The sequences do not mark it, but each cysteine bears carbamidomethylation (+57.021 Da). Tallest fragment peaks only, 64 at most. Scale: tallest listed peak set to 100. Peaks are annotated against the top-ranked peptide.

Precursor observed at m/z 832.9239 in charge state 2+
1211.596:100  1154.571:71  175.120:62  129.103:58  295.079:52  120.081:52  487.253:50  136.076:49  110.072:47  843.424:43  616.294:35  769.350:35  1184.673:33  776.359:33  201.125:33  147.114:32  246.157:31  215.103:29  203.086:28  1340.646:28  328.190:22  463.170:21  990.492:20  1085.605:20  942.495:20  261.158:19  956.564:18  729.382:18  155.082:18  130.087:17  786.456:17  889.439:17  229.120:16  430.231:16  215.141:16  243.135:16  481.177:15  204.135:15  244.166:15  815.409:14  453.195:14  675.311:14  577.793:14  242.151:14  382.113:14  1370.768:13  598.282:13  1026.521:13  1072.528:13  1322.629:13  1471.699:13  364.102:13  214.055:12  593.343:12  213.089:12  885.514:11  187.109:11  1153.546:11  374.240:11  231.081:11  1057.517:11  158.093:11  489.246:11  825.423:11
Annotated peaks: y_1 147.11, y_2 261.16, y_3 374.24, y_7 786.46, y_8 885.51, y_9 956.56, y_10 1085.61, y_11 1184.67, y_13 1370.77, b_2 295.08, b_3 382.11, b_4 481.18, y_1-H2O 129.10, y_1-NH3 130.09, b_2-CH4SO 231.08, b_3-H2O 364.10, b_4-H2O 463.17
Candidates, best first:
1. M[Oxidation]M[Oxidation]SVVEAVNANIINK | 99%
Mods: oxidation on M1 and oxidation on M2 | Formula: C69H121N19O24S2 | Monoisotopic mass: 1663.8273 Da | Bond coverage: 10 of 14 | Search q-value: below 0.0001 | Organism: Homo sapiens | Neutral mass: 1663.833 Da | Order not shown by the fragments: N9-I12

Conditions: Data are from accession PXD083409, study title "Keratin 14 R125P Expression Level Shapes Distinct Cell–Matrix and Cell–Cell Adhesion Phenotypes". The sample is from Homo sapiens. The sample: material: integrin adhesion complexes from keratinocytes; time: 72 h culture; extract: DTBP-crosslinked integrin adhesion complex isolation, in-gel trypsin digestion. Digestion: trypsin. Note that the instrument was Q Exactive HF.